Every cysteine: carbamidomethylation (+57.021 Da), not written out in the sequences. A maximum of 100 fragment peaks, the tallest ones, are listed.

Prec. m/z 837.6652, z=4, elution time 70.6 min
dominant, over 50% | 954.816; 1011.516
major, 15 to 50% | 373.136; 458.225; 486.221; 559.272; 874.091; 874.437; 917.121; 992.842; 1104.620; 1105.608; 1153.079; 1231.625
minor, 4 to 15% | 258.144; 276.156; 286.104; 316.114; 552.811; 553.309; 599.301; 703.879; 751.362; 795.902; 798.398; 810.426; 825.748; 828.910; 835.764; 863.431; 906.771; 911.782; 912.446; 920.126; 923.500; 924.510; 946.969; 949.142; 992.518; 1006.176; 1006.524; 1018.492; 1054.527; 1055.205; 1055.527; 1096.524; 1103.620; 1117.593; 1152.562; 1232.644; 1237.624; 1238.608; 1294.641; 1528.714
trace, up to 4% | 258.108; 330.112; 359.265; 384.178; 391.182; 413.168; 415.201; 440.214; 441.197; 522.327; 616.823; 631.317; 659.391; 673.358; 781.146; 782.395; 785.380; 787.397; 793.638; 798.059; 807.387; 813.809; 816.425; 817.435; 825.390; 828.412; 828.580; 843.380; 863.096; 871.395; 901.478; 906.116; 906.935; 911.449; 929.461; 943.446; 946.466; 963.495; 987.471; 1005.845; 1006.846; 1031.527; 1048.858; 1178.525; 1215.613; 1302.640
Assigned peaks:
276.156: y2 +EK
391.182: y3 +D
559.272: y5 +PA
703.879: y12^2
929.461: y17^2
798.059: y21^3
835.764: y22^3 +L
874.091: y23^3 +D
917.121: y24^3 +E
954.816: y25^3 +L
992.518: y26^3 +I
1011.516: y27^3 +G
1054.527: y28^3 +E
316.114: b3 +DAE
373.136: b4 +G
486.221: b5 +I
599.301: b6 +L
843.380: b8 +ED
906.935: b17^2
258.144: y2-H2O
828.412: y14-NH3^2
458.225: a5
258.108: AEG internal
413.168: PADE internal
Candidate: DAEGILEDLQSYRGAGHEIREAIQHPADEK (confidence 90%)
Modified residues: none; Formula: C142H223N43O51; Theoretical neutral mass: 3346.6178 Da; Explained intensity: 43%; Cleavages seen: 14 of 29; Source protein: CYFIP-related Rac1 interactor B (CYRIB, Q9NUQ9); Taxon: Homo sapiens; Measured neutral mass: 3346.632 Da; Order not fixed by the main ion series: D1-A2, Q10-R13, G14-H17, I19-H25, P26-A27, E29-K30

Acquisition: Species of origin: Homo sapiens. Sample conditions: strain: U2OS; treatment: hydroxyurea; time: 2 h; extract: His10-SUMO-2 conjugate purification (denaturing). Cleaved with trypsin. Frag. method: HCD.